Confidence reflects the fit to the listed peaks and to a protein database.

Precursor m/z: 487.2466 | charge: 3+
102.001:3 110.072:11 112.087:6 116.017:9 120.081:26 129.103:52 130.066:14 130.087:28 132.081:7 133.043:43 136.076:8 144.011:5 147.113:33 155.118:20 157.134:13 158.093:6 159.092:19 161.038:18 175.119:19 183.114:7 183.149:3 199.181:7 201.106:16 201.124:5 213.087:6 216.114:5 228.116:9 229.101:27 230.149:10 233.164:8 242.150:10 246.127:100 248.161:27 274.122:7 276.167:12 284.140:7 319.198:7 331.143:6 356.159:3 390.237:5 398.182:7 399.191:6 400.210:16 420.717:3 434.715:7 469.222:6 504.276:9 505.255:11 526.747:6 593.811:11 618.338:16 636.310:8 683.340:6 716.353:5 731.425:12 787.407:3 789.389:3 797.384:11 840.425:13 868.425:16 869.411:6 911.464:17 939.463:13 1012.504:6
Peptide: C[Carbamidomethyl]LGWRPWNAATK (confidence 99%)
Formula: C66H98N20O16S | Calculated mass: 1458.7190 Da | Precursor mass error: -0.7 ppm | Share of listed intensity explained: 48% | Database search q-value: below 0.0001 | Organism: Neurospora crassa | Neutral mass: 1458.718 Da | Order not fixed by the main ion series: C1-L2, W4-R5, P6-W7
Ion assignments: Imm-R-NH3 at 112.087; y1-H2O+ at 129.103; y1-NH3+ at 130.087; a1+ at 133.043; y1+ at 147.113; Imm-W at 159.092; y2-H2O+ at 230.149; a2+ at 246.127; y2+ at 248.161; b2+ at 274.122; y3+ at 319.198; b3+ at 331.143; y4+ at 390.237; internal PWN at 398.182; internal GWR at 400.210; internal PWNA at 469.222; y5+ at 504.276; b8-H2O++ at 526.747; y10++ at 593.811; y7+ at 787.407

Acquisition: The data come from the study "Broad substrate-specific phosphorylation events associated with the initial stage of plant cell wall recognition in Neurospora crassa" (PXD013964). The sample was prepared from Neurospora crassa. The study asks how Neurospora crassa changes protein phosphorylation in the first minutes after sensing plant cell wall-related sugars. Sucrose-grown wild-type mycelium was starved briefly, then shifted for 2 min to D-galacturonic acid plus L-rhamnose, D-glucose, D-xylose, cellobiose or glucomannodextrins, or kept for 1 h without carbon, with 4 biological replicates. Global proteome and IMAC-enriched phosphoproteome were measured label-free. Recorded for this sample: strain: FGSC 2489; genotype: wild type; medium: Vogel's salts, pre-grown on 2% sucrose; treatment: D-galacturonic acid + L-rhamnose; dose: 1 mM each; time: 2 minute. Digested with trypsin. The spectra were recorded on Q Exactive.